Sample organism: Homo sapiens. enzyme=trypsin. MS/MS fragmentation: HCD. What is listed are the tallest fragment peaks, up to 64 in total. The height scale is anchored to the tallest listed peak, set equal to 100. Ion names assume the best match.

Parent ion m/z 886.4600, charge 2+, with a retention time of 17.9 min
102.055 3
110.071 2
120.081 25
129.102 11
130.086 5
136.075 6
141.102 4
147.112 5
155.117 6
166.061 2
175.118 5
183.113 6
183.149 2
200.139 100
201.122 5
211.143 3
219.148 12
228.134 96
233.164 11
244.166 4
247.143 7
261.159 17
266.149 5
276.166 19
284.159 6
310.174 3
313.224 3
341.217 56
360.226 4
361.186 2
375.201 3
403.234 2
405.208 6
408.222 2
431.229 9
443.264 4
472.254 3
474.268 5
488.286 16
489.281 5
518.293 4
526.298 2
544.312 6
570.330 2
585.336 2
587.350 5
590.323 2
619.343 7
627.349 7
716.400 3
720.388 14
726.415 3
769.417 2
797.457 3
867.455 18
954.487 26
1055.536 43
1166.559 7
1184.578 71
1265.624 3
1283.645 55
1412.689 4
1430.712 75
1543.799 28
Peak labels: 175.12 -> y1, 276.17 -> y2, 405.21 -> y3, 518.29 -> y4, 619.34 -> y5, 720.39 -> y6, 867.46 -> y7, 954.49 -> y8, 1055.54 -> y9, 1184.58 -> y10, 1283.65 -> y11, 1430.71 -> y12, 1543.80 -> y13, 228.13 -> b2, 341.22 -> b3, 488.29 -> b4, 587.35 -> b5, 716.40 -> b6, 1166.56 -> y10-H2O, 1265.62 -> y11-H2O, 570.33 -> b5-NH3, 200.14 -> a2, 313.22 -> a3, 219.15 -> FV-CO internal, 233.16 -> IF-CO internal, 247.14 -> FV internal, 261.16 -> IF internal, 360.23 -> IFV internal, 102.06 -> immonium E, 120.08 -> immonium F
Putative IDs:
* NIIFVETSFTTLETR via the M+1 peak - good
Mods: none
Theoretical neutral mass: 1769.9200 Da
Matched intensity: 84%
Backbone bonds with an ion: 13 of 14